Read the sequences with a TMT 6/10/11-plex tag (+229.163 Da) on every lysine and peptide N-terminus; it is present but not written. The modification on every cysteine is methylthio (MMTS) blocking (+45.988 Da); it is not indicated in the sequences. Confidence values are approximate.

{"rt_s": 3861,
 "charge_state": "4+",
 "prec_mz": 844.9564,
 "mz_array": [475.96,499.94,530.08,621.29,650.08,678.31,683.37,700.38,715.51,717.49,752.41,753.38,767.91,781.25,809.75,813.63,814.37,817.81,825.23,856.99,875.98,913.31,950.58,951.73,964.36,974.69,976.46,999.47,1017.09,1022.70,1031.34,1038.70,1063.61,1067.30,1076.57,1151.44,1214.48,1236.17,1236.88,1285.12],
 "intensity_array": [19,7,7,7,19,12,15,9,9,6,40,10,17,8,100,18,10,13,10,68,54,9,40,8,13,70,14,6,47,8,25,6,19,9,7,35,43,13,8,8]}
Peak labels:
y(7): 683.37
y(10) +PGL: 950.58
y(10)++: 475.96
y(19)++: 974.69
y(19)+++: 650.08
y(20)++ +Q: 1038.70
y(21)++ +G: 1067.30
y(23)++ +PA: 1151.44
y(23)+++: 767.91
y(25)++ +P[+15.9949]G: 1236.17
y(26)++ +P: 1285.12
y(26)+++: 856.99
y(27)+++ +G: 875.98
b(6): 752.41
b(10): 1076.57
b(14)++: 715.51
b(23)++: 1214.48
b(5)-H2O: 621.29
b(6) 13C: 753.38
y(10) 13C: 951.73
Candidate: GPTGPIGPP[+15.9949]GPAGQPGDKGEGGAPGLP[+15.9949]GIAGPR
How sure: very low
Measured neutral mass: 3375.796 Da

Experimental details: Sample source (organism): Homo sapiens. Peptides were generated by digestion with trypsin. Data were collected with CID fragmentation on Orbitrap Fusion Lumos. Fragment tolerance: 0.5 m/z.